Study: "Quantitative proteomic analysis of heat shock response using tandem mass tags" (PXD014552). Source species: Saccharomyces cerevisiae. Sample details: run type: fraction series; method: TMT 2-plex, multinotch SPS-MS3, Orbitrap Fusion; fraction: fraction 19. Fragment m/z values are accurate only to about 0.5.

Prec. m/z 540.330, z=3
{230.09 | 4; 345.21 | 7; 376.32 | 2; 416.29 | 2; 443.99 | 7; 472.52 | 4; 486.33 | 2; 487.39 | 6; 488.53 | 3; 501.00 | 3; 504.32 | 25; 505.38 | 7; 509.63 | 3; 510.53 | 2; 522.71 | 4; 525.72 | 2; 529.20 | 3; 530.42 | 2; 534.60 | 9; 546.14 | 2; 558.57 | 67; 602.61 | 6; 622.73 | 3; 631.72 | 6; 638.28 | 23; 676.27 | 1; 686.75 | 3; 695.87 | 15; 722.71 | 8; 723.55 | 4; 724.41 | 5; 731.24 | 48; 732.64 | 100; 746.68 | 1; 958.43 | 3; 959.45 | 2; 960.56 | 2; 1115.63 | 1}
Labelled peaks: 376.32: y1+ +K(+229.16) | 504.32: y2+ +Q | 602.61: y7++ | 638.28: y8++ +A | 345.21: b1+ +(+229.16)-D | 416.29: b2+ +A | 529.20: b3+ +L | 443.99: b4++ +K(+229.16) | 472.52: b5++ +G | 501.00: b6++ +G | 1115.63: b7+ +D | 558.57: b7++ | 622.73: b8++ +Q | 487.39: y2-NH3+ | 534.60: parent-H2O+++ | 505.38: y2+ isotope
Peptide call: (+229.16)-DALK(+229.16)GGDQK(+229.16)
Match probability: 0.90
Competing matches: (+229.16)-RQM(+15.99)LIDLQK(+229.16) (confidence 0.05)
Another sequence also explains some of the peaks.
Molecular formula: C62[13C]12H126N15[15N]3O21 | Share of listed intensity explained: 45% | Backbone bonds with an ion: 8 of 8 | Observed mass: 1617.968 Da | Stretches of unproven order: none